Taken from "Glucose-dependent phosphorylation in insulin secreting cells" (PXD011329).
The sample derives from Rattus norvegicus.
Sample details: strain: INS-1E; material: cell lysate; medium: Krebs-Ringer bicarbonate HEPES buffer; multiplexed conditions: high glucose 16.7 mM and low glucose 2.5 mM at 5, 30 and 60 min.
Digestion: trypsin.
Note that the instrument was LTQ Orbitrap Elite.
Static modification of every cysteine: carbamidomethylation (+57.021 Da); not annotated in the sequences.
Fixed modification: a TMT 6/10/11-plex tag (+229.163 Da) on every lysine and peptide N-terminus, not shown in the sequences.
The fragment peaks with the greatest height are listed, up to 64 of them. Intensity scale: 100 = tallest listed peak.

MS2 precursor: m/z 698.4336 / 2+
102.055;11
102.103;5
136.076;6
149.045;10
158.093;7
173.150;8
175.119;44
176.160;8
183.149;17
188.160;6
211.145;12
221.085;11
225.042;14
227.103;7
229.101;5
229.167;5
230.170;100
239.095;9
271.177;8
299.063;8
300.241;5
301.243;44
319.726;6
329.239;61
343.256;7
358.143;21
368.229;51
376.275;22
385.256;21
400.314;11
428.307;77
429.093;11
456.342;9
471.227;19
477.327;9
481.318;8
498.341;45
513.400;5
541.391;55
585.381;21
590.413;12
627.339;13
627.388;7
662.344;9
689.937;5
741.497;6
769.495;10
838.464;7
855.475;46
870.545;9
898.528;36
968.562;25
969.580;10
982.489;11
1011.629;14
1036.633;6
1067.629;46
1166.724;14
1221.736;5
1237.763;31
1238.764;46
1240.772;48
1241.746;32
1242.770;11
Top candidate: VVLPMELPIR
Confidence: 99%
PTMs: only the fixed ones
Chemical formula: C62[13C]4H115N14[15N]O15S
Calculated mass: 1394.8522 Da
Precursor error: +0.3 ppm
Intensity explained: 62%
Bond coverage: 7 of 9
Ion assignments: 175.12 y1+ +R, 385.26 y3+ +PI, 498.34 y4+ +L, 627.39 y5+ +E, 855.48 y7+ +PM, 968.56 y8+ +L, 1067.63 y9+ +V, 329.24 b1+ +V, 428.31 b2+ +V, 541.39 b3+ +L, 898.53 b6+ +PME, 158.09 y1-NH3+, 271.18 y2-NH3+, 368.23 y3-NH3+, 481.32 y4-NH3+, 301.24 a1+, 400.31 a2+, 513.40 a3+, 183.15 int(LP-CO), 211.15 int(LP), 229.10 int(PM), 358.14 int(PME), 471.23 int(LPME), 102.06 imm. E, 230.17 cleaved tag